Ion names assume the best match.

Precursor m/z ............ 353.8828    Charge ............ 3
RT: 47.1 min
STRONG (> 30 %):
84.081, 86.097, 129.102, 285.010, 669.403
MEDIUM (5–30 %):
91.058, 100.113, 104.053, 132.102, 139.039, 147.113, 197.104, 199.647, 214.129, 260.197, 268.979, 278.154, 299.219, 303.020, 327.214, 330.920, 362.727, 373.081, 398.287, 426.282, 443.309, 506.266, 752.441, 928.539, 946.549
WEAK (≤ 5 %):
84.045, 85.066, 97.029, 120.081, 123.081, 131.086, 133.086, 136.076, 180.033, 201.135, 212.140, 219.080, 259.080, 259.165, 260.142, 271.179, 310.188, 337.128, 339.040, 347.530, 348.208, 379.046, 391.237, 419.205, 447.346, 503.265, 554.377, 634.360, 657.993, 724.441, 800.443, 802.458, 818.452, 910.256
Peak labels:
| m/z | ion |
|---|---|
| 132.102 | y1 +I |
| 260.197 | y2 +K |
| 391.237 | y3 +M |
| 506.266 | y4 +D |
| 634.360 | y5 +K |
| 214.129 | b2 +GR |
| 327.214 | b3 +L |
| 426.282 | b4 +V |
| 554.377 | b5 +K |
| 669.403 | b6 +D |
| 800.443 | b7 +M |
| 928.539 | b8 +K |
| 197.104 | b2-NH3 |
| 310.188 | b3-NH3 |
| 299.219 | a3 |
| 398.287 | a4 |
| 348.208 | prec-NH3+++ |
| 503.265 | KDMK internal |
| 84.081 | imm. K-NH3 |
| 86.097 | imm. L/I |
| 104.053 | imm. M |
Likeliest peptide: GRLVKDMKI [99%]
Monoisotopic mass: 1058.6270 Da | Mass error: -0.4 ppm | Explained intensity: 46% | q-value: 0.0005 | Organism: Homo sapiens | Precursor neutral mass: 1058.627 Da | Residues whose order the peaks leave open: G1-R2

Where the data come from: Origin (species): Homo sapiens. Tumor homogenized in CHAPS lysis buffer; MHC class I peptides immunoprecipitated with W6/32 antibody beads, dried; nano-LC C18 56-min gradient on Q Exactive HF, data-dependent top-20 MS/MS. Experimental condition: material: ovarian tumor tissue; clinical group: high-grade serous ovarian carcinoma; extract: MHC class I immunoprecipitated peptides (W6/32). Take into account that no protease digestion was applied to these peptides. Run on Q Exactive HF.